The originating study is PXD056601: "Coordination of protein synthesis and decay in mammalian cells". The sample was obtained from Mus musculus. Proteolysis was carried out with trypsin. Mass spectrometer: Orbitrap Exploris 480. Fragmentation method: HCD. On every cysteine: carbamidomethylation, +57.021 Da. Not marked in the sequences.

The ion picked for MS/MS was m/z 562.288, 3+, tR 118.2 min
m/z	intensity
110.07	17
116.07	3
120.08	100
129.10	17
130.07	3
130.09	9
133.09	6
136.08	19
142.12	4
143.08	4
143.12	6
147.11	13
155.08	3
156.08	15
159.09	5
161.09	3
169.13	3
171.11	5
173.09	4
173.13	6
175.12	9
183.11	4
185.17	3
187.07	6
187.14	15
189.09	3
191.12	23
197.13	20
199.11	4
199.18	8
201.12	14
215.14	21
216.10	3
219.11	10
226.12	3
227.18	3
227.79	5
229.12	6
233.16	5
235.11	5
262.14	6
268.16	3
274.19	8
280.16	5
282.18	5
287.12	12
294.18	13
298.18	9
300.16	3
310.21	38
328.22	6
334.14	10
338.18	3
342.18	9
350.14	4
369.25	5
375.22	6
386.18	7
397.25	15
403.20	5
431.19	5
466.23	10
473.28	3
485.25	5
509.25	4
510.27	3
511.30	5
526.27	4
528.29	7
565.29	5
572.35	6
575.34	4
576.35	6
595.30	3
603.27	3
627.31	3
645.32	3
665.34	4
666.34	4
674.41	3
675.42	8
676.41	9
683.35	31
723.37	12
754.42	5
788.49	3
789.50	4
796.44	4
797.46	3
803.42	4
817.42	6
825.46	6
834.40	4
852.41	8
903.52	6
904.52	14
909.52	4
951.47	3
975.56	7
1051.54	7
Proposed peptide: EGYVLTAVEGTVGDFK
Chance of being right: 0.99
PTMs: none; Molecular formula: C76H117N17O26; Backbone bonds with an ion: 10 of 15; Organism: Mus musculus; Observed mass: 1683.842 Da
Fragment matches:
ion	m/z
imm(F)	120.08
y1-H2O	129.10
y1-NH3	130.09
imm(Y)	136.08
y1	147.11
b2	187.07
y2	294.18
internal AVE	300.16
b3	350.14
b4-H2O	431.19
y4	466.23
y5	565.29
b6-H2O	645.32
y6	666.34
y7	723.37
y8-H2O	834.40
y8	852.41
y9	951.47
Apparently also in the isolation window: FADIVSILDK, charge 2, m/z 560.82; its peaks: b2 219.11, y2 262.14, b3 334.14, y3 375.22, y5 575.34, y6 674.41